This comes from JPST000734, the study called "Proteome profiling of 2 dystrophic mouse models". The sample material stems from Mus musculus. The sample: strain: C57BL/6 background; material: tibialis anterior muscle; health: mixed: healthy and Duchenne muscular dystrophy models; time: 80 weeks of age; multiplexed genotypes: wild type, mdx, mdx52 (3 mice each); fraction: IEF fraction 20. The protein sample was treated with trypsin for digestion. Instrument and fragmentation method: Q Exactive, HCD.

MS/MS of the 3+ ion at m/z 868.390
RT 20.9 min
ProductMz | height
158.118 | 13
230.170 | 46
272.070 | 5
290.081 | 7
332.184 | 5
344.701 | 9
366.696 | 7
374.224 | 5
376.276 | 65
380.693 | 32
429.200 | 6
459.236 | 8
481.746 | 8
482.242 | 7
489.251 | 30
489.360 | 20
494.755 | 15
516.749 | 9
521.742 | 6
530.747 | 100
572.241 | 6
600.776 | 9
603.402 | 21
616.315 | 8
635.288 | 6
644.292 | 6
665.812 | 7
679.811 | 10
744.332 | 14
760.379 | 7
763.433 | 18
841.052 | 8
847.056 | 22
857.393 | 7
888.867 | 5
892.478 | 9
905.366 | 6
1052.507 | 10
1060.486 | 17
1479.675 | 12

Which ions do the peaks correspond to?
376.276 -> y1 +K(tmt); 489.360 -> y2 +I; 603.402 -> y3 +N; 763.433 -> y4 +C(cam); 892.478 -> y5 +E; 1052.507 -> y6 +C(cam); 374.224 -> b2 +(tmt)-GS; 489.251 -> b3 +D; 760.379 -> b5 +RD; 380.693 -> b5^2; 1060.486 -> b9; 530.747 -> b9^2; 1479.675 -> y11-64; 857.393 -> b7-17; 429.200 -> b7-17^2; 521.742 -> b9-18^2; 847.056 -> precursor-64^3; 272.070 -> int EC(cam)-18; 290.081 -> int EC(cam); 230.170 -> tag ion

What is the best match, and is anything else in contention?
(tmt)-GSDRDGGADGM(ox)SAEC(cam)EC(cam)NIK(tmt), 0.99